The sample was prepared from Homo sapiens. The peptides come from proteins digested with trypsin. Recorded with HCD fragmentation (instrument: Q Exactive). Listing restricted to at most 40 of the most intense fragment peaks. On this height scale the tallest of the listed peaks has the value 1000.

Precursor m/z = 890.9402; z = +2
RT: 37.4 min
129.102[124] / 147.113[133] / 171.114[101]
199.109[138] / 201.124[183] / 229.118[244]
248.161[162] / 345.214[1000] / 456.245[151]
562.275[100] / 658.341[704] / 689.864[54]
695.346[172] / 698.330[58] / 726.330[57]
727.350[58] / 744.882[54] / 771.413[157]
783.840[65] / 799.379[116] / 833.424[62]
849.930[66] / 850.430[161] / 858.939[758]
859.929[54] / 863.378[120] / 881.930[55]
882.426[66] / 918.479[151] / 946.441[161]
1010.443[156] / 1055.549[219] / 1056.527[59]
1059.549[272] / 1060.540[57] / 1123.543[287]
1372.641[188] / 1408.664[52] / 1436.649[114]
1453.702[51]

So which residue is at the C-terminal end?
K (lysine).

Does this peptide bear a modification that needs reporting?
Yes, as follows: oxidation on M5.

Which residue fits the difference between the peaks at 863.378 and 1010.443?
The residue mass of phenylalanine (F) is 147.068, which matches the gap of 147.065.

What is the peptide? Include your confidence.
DLVGM[Oxidation]GHHFLPSEPTK
Confidence: 99%

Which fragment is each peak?
y(1) = 147.11, y(2) = 248.16, y(3) = 345.21, y(6) = 658.34, y(7) = 771.41, y(8) = 918.48, y(9) = 1055.55, y(13) = 1453.70, y(13) 2+ = 727.35, y(15) 2+ = 833.42, b(2) = 229.12, b(7) = 726.33, b(8) = 863.38, b(9) = 1010.44, b(10) = 1123.54, b(10) 2+ = 562.28, b(13) = 1436.65, y(1)-H2O = 129.10, y(4)-H2O = 456.25, y(13)-CH4SO 2+ = 695.35, a(2) = 201.12, a(7) = 698.33, a(13) = 1408.66, parent-CH4SO 2+ = 858.94, parent-H2O 2+ = 881.93, parent-NH3 2+ = 882.43, PT-CO internal = 171.11, PT internal = 199.11

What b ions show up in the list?
b2, b7, b8, b9, b10 and b13.

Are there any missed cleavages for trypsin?
No missed sites.